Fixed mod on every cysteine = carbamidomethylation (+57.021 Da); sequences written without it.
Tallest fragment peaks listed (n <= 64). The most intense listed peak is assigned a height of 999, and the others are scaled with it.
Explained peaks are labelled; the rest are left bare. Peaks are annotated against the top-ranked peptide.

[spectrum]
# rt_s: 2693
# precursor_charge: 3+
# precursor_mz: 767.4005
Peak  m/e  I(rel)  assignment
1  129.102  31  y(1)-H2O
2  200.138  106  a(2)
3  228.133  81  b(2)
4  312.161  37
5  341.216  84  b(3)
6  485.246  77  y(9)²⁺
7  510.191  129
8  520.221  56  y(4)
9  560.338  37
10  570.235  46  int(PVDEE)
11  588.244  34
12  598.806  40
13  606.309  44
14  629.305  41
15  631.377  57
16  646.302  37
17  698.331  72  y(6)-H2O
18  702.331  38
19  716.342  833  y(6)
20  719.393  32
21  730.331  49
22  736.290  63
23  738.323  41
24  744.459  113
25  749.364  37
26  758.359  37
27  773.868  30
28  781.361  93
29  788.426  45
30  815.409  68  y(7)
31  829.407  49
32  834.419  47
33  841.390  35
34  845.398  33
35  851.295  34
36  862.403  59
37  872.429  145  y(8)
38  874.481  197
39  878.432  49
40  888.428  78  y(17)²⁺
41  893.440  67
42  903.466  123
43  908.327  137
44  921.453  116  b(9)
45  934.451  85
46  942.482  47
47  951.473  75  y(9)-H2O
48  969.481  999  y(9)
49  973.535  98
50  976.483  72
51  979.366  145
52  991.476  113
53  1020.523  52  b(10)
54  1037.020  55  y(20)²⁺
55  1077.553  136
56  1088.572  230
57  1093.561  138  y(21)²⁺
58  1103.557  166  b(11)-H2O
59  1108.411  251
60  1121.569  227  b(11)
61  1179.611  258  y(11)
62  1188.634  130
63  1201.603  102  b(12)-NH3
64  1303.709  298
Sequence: NILLATGSEVTPLPGVPVDEEK and a sodium ion in place of a proton (+21.982 Da), position not fixed by the fragments - 90%
Observed mass: 2299.180 Da

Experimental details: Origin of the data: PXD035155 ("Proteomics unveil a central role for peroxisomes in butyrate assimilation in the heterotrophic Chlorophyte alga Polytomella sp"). The sample under study is from Polytomella sp. SAG 198.80. Recorded for this sample: strain: SAG 198.80; material: cells; medium: HAP medium with acetate (1 gC/L); time: exponential growth phase. Digested with trypsin. Which instrument? Q Exactive HF.